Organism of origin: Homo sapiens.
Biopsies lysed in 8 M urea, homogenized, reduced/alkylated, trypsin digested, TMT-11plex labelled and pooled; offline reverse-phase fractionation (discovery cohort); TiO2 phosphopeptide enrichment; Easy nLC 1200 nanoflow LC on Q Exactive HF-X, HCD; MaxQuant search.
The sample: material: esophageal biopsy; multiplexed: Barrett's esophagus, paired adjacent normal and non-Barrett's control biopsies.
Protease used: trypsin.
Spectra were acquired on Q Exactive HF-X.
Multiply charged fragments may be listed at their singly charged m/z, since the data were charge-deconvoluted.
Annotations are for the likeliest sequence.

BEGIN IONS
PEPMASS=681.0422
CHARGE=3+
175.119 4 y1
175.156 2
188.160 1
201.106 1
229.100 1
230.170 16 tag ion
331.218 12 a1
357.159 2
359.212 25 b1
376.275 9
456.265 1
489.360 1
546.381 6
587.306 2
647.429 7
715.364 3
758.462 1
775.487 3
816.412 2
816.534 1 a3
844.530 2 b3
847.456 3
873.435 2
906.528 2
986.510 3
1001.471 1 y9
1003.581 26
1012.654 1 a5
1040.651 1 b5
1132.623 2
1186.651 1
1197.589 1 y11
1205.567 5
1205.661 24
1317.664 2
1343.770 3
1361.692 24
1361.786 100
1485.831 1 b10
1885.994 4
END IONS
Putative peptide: (+229.16)-EK(+229.16)QPVTGTEGAFYR (strong)
Theoretical neutral mass: 2040.1046 Da
Precursor error: +0.1 ppm
Matched intensity: 21%
Neutral mass: 2040.105 Da
Order taken from the database: K2-Q3, P4-V5, T6-G10, A11-Y13